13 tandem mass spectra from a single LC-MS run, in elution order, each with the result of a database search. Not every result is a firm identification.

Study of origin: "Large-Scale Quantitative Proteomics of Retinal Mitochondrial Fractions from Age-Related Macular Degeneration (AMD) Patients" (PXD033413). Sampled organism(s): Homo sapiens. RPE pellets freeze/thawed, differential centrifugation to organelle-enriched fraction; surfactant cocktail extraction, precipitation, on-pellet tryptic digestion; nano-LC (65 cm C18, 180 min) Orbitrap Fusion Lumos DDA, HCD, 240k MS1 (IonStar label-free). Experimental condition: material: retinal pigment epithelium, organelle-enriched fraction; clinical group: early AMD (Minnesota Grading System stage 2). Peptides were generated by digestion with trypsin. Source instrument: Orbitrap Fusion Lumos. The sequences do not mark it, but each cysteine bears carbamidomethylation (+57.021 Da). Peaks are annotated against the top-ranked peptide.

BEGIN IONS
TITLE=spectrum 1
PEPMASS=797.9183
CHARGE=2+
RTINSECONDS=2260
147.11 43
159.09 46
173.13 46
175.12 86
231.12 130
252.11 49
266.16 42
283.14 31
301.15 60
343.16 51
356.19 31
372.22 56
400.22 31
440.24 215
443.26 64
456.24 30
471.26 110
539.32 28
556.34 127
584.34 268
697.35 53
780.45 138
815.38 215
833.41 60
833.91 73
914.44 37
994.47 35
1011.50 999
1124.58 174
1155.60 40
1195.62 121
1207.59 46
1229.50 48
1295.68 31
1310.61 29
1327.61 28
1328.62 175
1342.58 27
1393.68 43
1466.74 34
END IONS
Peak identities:
175.12: y1
440.24: y3
815.38: y6
914.44: y7
1011.50: y8
1124.58: y9
1195.62: y10
1466.74: y13
301.15: b3
400.22: b4
471.26: b5
584.34: b6
1155.60: b11
994.47: y8-NH3
283.14: b3-H2O
372.22: a4
443.26: a5
556.34: a6
343.16: GDVA internal
Candidate sequences: {"KGDVALPVPYDHQR": "near certain"}

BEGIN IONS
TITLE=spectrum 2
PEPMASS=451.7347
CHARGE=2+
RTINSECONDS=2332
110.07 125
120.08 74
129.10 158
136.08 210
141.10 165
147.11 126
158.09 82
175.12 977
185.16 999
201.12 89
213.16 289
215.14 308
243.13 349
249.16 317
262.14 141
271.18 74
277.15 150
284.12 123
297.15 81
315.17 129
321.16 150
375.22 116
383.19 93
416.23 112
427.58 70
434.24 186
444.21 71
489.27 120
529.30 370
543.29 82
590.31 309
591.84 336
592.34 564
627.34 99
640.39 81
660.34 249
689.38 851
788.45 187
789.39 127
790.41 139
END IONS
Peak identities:
147.11: y1
375.22: y3
529.30: y5
660.34: y6
243.13: b2
129.10: y1-H2O
215.14: a2
Candidate sequences: {"IEMPGEVK": "near certain"}

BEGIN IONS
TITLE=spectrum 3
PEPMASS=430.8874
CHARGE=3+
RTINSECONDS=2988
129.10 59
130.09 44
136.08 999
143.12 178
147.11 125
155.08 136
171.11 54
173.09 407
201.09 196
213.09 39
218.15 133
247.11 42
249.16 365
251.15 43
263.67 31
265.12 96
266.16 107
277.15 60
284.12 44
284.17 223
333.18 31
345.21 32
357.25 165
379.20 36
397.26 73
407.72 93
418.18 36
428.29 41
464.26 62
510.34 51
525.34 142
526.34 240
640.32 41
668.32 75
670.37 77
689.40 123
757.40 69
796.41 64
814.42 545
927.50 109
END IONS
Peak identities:
147.11: y1
284.17: y2
397.26: y3
510.34: y4
670.37: y5
757.40: y6
379.20: y6++
814.42: y7
407.72: y7++
927.50: y8
464.26: y8++
201.09: b2
129.10: y1-H2O
130.09: y1-NH3
266.16: y2-H2O
796.41: y7-H2O
173.09: a2
143.12: LG-CO internal
171.11: LG internal
249.16: YL-CO internal
251.15: LH internal
277.15: YL internal
418.18: LGSC internal
136.08: Imm-Y
Candidate sequences: {"AEYLGSCLLHK": "near certain"}

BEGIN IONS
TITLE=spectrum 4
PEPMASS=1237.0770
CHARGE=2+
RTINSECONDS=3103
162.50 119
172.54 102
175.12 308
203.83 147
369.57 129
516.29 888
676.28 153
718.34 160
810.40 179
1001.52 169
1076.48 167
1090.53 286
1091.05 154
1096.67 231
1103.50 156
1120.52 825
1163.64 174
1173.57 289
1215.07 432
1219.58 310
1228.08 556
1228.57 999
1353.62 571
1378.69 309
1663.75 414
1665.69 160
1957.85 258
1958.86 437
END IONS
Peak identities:
175.12: y1
516.29: y4
718.34: y6
1120.52: y10
1663.75: y15
810.40: b6
1353.62: b11
1957.85: b17
1103.50: y10-NH3
1090.53: b9-NH3
1228.08: parent-H2O++
1228.57: parent-NH3++
1958.86: b17 13C
Candidate sequences: {"TTQWHRPSLMDVSSESDNNIR": "very likely"}

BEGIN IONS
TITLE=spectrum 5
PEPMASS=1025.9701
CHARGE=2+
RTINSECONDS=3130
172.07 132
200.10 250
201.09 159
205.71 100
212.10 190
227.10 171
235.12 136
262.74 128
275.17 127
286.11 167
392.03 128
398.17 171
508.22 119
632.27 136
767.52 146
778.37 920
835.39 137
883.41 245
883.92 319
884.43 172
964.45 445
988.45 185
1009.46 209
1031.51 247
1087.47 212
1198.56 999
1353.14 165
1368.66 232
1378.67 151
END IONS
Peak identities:
275.17: y2
778.37: y6
964.45: y7
1198.56: y9
1368.66: y11
883.41: y15++
172.07: b2
286.11: b3
1087.47: b11
212.10: NP internal
227.10: PE internal
235.12: PH internal
398.17: PNGE internal
632.27: PEYNQ internal
883.92: y15++ 13C
Candidate sequences: {"NGNPNGEGLPHWPEYNQK": "very likely"}

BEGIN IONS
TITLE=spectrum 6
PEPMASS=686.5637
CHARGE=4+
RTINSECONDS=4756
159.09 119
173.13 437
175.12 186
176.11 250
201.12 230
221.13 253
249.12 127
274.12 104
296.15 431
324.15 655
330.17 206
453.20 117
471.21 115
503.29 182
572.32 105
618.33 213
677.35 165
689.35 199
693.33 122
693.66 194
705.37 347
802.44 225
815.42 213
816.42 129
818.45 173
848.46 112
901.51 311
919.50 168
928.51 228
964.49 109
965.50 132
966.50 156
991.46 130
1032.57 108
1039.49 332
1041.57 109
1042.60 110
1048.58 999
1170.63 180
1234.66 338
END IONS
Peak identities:
175.12: y1
618.33: y5
705.37: y6
818.45: y7
1039.49: y18++
693.33: y18+++
249.12: b2
221.13: a2
159.09: Imm-W
693.66: y18+++ 13C
Candidate sequences: {"FTNSDTPTSFNHMDSDKLSGLWSR": "very likely"}

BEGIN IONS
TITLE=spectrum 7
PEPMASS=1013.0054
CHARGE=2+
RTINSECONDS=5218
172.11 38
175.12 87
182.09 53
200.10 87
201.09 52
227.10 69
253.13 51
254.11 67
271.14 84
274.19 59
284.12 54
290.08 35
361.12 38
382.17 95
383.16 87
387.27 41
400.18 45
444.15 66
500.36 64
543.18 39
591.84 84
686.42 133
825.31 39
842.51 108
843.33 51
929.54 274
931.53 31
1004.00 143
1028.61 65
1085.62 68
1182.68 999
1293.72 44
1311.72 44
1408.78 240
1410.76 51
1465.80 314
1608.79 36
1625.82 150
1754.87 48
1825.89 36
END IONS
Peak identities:
175.12: y1
274.19: y2
387.27: y3
500.36: y4
686.42: y6
842.51: y8
929.54: y9
1028.61: y10
1085.62: y11
1182.68: y12
591.84: y12++
1311.72: y13
1408.78: y14
1465.80: y15
1625.82: y16
1754.87: y17
1825.89: y18
200.10: b2
271.14: b3
400.18: b4
843.33: b8
1293.72: y13-H2O
1608.79: y16-NH3
182.09: b2-H2O
253.13: b3-H2O
254.11: b3-NH3
382.17: b4-H2O
383.16: b4-NH3
543.18: b5-NH3
825.31: b8-H2O
172.11: a2
1004.00: parent-H2O++
201.09: AE internal
227.10: PE internal
284.12: GPE internal
290.08: EC internal
361.12: AEC internal
444.15: ECGP internal
Candidate sequences: {"QAAECGPEPGVSGVGELIVR": "near certain"}

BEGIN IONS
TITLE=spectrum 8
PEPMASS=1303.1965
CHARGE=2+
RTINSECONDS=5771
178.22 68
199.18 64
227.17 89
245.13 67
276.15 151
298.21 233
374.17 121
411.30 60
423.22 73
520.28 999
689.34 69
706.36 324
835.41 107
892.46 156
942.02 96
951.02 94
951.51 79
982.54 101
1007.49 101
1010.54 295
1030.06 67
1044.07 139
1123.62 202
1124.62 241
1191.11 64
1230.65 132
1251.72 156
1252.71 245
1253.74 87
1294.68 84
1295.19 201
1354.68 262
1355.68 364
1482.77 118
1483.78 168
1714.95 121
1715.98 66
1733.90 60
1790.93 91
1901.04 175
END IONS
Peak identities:
276.15: y2
423.22: y3
520.28: y4
706.36: y5
892.46: y7
1007.49: y8
1354.68: y11
1482.77: y12
227.17: b2
298.21: b3
411.30: b4
1010.54: b9
1123.62: b10
1251.72: b11
689.34: y5-NH3
942.02: b17-NH3++
199.18: a2
982.54: a9
1294.68: parent-NH3++
245.13: PF internal
374.17: PFE internal
1124.62: b10 13C
1295.19: parent-NH3++ 13C
1355.68: y11 13C
1483.78: y12 13C
Candidate sequences: {"LLALYNQGHIKPHIDSVWPFEK": "near certain"}

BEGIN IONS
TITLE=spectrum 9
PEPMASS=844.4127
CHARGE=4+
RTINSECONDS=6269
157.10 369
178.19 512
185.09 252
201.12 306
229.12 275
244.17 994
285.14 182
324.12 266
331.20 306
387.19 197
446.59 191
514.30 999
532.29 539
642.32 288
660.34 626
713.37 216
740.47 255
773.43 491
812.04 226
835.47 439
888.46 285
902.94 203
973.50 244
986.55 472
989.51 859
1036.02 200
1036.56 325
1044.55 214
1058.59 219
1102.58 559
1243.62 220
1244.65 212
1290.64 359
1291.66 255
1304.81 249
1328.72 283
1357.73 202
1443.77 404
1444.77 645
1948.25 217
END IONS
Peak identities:
532.29: y6
660.34: y7
773.43: y8
888.46: y9
989.51: y10
1102.58: y11
1290.64: y22++
Candidate sequences: {"VAPYHVQYTCLHENLFHYLTDIQGSGGVR": "very likely"}

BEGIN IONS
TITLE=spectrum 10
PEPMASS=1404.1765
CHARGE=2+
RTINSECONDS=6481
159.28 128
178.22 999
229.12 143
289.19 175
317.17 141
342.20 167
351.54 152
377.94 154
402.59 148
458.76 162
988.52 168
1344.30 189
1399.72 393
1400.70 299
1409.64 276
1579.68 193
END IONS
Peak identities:
289.19: y3
988.52: y9
1399.72: y12
229.12: b2
342.20: b3
Candidate sequences: {"VELFFKDDANNDPQWSEEQLIAAK": "toss-up"}

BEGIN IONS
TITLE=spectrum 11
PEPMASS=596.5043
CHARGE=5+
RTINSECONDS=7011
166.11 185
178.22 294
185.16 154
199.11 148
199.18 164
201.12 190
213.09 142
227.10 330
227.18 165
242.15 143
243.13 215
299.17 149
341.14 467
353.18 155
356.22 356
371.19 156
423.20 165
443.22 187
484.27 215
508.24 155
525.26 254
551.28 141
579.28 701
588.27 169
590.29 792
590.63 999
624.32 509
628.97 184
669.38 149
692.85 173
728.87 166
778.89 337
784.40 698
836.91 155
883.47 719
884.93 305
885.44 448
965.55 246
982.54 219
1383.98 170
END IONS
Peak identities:
166.11: y2++
624.32: y10++
692.85: y11++
778.89: y13++
884.93: y15++
590.29: y15+++
784.40: b7
883.47: b8
982.54: b9
423.20: HAVD internal
590.63: y15+++ 13C
885.44: y15++ 13C
Candidate sequences: {"TFLHAVDVVLDPDTAHPDLFLSEDRR": "very likely"}

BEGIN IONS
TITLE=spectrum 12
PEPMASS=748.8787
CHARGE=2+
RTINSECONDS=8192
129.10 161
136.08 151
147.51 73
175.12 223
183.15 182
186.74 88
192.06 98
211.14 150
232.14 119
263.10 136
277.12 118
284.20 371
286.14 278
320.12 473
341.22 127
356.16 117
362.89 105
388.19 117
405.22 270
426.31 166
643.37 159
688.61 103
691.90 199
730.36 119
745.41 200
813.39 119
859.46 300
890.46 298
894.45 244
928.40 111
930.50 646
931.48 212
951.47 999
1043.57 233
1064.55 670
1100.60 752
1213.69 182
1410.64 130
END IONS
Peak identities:
175.12: y1
894.45: y8
951.47: y9
1064.55: y10
263.10: b2
320.12: b3
730.36: y7-NH3
284.20: GLL internal
286.14: DGL internal
341.22: GLLG internal
Candidate sequences: {"FDGLLGFPGGFVDR": "very likely"}

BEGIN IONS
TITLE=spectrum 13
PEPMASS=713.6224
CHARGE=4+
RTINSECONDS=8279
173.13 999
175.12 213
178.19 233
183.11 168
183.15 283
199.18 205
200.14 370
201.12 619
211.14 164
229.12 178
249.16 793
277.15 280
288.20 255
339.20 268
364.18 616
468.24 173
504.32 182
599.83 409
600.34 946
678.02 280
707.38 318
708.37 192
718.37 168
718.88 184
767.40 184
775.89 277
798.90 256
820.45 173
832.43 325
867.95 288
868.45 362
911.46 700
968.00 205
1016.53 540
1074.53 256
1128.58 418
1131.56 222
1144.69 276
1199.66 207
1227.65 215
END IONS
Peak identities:
175.12: y1
288.20: y2
707.38: y6
820.45: y7
1128.58: y10
1227.65: y11
718.37: y13++
775.89: y14++
832.43: y15++
867.95: y16++
911.46: y17++
968.00: y18++
1016.53: y19++
678.02: y19+++
1131.56: y21++
201.12: b2
364.18: b3
183.11: b2-H2O
173.13: a2
183.15: PL-CO internal
211.14: PL internal
229.12: LD internal
249.16: IY-CO internal
277.15: IY internal
868.45: y16++ 13C
Candidate sequences: {"SIYILDDPLSALDAHVGNHIFNSAIR": "near certain"}